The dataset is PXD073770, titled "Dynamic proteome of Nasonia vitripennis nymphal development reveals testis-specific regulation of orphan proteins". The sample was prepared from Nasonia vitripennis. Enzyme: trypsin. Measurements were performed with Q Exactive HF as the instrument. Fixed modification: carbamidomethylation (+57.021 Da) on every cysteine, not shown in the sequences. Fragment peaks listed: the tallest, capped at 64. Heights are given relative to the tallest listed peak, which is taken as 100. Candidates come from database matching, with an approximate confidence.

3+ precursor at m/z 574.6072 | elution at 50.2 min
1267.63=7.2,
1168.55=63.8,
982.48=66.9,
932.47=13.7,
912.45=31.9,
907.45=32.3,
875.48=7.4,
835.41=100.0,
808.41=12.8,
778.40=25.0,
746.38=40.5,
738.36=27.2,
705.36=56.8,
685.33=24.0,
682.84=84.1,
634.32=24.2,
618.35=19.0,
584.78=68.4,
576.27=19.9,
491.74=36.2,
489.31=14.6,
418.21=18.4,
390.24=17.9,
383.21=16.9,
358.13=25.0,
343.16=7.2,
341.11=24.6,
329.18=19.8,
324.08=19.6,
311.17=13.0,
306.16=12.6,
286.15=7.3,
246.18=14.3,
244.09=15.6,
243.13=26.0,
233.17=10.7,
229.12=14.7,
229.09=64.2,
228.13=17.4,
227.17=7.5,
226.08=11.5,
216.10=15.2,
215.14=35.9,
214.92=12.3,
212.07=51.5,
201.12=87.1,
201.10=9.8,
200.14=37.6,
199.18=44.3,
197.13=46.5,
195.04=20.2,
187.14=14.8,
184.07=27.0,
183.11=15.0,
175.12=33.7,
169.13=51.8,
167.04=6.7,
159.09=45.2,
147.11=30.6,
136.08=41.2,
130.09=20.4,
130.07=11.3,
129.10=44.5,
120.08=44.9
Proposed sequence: NNEPVWFGCEVSKR (secure)
Formula: C75H112N22O23S; Theoretical neutral mass: 1720.7991 Da; Precursor mass error: +0.4 ppm; Share of listed intensity explained: 61%; Cleavages seen: 11 of 13; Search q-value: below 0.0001; Source protein: Bleomycin hydrolase (100117484, A0A7M7H9Q7); Residues whose order the peaks leave open: S12-K13
Marked peaks:
F immonium 120.08
W immonium 159.09
internal PV-CO 169.13
y(1) 175.12
internal PV 197.13
a(2) 201.10
internal EV-CO 201.12
b(2)-NH3 212.07
internal NE-CO 216.10
internal NE-H2O 226.08
b(2) 229.09
internal EV 229.12
internal NE 244.09
internal VW 286.15
b(3)-NH3 341.11
b(3) 358.13
internal PVW 383.21
y(3) 390.24
y(7)(2+) 418.21
y(4) 489.31
y(8)(2+) 491.74
y(9)-NH3(2+) 576.27
y(9)(2+) 584.78
y(5) 618.35
y(10)(2+) 634.32
y(11)(2+) 682.84
y(12)-H2O(2+) 738.36
y(6) 778.40
y(7) 835.41
y(8) 982.48
y(9) 1168.55
y(10) 1267.63